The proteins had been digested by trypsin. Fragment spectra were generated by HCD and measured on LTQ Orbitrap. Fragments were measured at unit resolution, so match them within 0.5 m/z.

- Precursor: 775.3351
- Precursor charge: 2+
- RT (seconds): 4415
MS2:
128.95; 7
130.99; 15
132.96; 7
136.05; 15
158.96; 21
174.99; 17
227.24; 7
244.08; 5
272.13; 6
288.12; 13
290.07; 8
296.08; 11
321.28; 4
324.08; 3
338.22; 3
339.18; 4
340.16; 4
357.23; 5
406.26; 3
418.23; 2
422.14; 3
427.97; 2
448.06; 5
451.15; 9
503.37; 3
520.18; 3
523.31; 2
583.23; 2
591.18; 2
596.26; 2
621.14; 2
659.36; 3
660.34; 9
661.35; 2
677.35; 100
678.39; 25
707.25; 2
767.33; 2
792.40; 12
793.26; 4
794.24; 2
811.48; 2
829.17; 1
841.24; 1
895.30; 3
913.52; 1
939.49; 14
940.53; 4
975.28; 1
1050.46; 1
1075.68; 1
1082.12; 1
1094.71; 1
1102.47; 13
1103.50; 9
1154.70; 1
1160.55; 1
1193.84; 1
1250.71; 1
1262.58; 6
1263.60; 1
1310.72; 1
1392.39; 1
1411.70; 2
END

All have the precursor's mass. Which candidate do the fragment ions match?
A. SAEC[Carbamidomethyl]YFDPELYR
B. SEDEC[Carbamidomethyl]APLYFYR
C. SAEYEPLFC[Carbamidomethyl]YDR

A
b and y ions matched: 11 for A, 3 for B and 7 for C.

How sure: 0.99
Ions assigned:
  174.99 y1
  338.22 y2
  451.15 y3
  677.35 y5
  792.40 y6
  939.49 y7
  1102.47 y8
  1262.58 y9
  158.96 b2
  288.12 b3
  448.06 b4
  659.36 y5-H2O
  660.34 y5-NH3
  130.99 a2
  583.23 a5
  136.05 imm(Y)
  661.35 y5-NH3 isotope
  678.39 y5 isotope
  793.26 y6 isotope
  940.53 y7 isotope
  1103.50 y8 isotope
  1263.60 y9 isotope